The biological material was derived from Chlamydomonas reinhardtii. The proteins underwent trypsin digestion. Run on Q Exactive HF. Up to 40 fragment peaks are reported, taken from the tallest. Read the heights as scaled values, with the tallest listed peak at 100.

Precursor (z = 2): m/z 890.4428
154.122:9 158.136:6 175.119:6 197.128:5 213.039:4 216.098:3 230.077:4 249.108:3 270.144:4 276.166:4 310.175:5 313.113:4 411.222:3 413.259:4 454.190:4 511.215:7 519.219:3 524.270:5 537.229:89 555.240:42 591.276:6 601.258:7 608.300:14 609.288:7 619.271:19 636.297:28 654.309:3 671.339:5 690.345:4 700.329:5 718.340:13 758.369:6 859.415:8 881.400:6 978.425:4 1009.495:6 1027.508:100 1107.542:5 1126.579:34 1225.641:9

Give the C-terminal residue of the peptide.
K (lysine).

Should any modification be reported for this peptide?
Yes, record cyclisation to pyroglutamate on the N-terminus.

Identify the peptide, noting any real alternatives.
(pyro)-QIDNTVVPATSFDVYK (99%)

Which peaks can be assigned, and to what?
310.175,y2
524.270,y4
671.339,y5
758.369,y6
859.415,y7
1027.508,y9
1126.579,y10
1225.641,y11
454.190,b4
555.240,b5
654.309,b6
1009.495,y9-H2O
537.229,b5-H2O
636.297,b6-H2O
197.128,a2
216.098,int. NT
230.077,int. DN
270.144,int. PAT
619.271,int. PATSFD

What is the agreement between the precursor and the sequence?
Calculated m/z 890.4436 implies an error of -0.9 ppm.